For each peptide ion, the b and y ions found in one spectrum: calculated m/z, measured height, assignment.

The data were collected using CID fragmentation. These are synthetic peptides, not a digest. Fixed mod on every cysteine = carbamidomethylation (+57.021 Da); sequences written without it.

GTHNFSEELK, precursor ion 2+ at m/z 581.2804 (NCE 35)
#1 260.197[18] <y2>
#2 296.135[5] <b3>
#3 389.239[3] <y3>
#4 410.178[6] <b4>
#5 502.246[100] <y8++>
#6 518.282[3] <y4>
#7 552.770[5] <y9++>
#8 557.247[7] <b5>
#9 605.314[10] <y5>
#10 644.279[2] <b6>
#11 752.383[19] <y6>
#12 773.321[4] <b7>
#13 866.425[37] <y7>
#14 902.364[21] <b8>
#15 1003.484[3] <y8>
#16 1015.448[11] <b9>

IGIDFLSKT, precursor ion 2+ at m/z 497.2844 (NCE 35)
#1 171.113[13] <b2>
#2 248.160[13] <y2>
#3 284.197[11] <b3>
#4 298.176[2] <y5++>
#5 335.193[25] <y3>
#6 399.224[32] <b4>
#7 412.232[24] <y7++>
#8 437.755[33] <b8++>
#9 440.742[12] <y8++>
#10 448.277[40] <y4>
#11 546.292[38] <b5>
#12 595.345[44] <y5>
#13 659.376[55] <b6>
#14 710.372[100] <y6>
#15 746.408[26] <b7>
#16 823.456[52] <y7>
#17 874.503[77] <b8>
#18 880.477[76] <y8>

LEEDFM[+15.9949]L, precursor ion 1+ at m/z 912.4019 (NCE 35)
#1 279.137[3] <y2>
#2 372.177[4] <b3>
#3 426.206[14] <y3>
#4 487.203[8] <b4>
#5 541.233[6] <y4>
#6 634.272[45] <b5>
#7 670.275[23] <y5>
#8 781.307[100] <b6>
#9 799.318[10] <y6>